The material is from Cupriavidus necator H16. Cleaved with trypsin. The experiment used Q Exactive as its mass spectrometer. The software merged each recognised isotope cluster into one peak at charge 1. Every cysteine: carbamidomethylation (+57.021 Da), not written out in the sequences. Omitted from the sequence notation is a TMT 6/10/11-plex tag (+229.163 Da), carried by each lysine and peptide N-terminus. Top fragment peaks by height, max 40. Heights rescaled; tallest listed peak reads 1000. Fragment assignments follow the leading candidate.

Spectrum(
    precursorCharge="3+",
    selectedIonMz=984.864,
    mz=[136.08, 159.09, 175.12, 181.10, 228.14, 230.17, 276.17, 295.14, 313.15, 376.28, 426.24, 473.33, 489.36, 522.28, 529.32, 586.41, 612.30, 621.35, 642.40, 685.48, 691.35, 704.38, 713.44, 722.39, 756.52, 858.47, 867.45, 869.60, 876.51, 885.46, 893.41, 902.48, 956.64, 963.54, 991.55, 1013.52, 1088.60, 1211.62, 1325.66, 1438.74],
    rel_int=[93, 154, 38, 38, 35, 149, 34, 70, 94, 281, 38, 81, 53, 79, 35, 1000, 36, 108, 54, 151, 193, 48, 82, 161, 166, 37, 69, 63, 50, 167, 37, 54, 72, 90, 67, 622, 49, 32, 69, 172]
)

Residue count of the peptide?
It has 22 residues.

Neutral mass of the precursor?
Neutral mass: 2951.570 Da; formula: (m/z − 1.00728) × 3.

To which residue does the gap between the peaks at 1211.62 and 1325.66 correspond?
The interval measures 114.04 and matches asparagine (N), residue mass 114.04.

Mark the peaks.
376.28	y1
489.36	y2
586.41	y3
685.48	y4
756.52	y5
869.60	y6
956.64	y7
522.28	b2
621.35	b3
722.39	b4
885.46	b5
1013.52	b6
1211.62	b8
1325.66	b9
1438.74	b10
704.38	b4-H2O
867.45	b5-H2O
228.14	NI internal
295.14	PTN-H2O internal
313.15	PTN internal
426.24	PTNI internal
612.30	PTNIAD internal
136.08	imm. Y
159.09	imm. W
230.17	tag ion

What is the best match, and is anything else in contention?
1. YEVTYQPTNIADEGWSIAVPLK	99%

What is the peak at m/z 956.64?
m/z 956.64 is y7: the last 7 residues (SIAVPLK), charge 1+.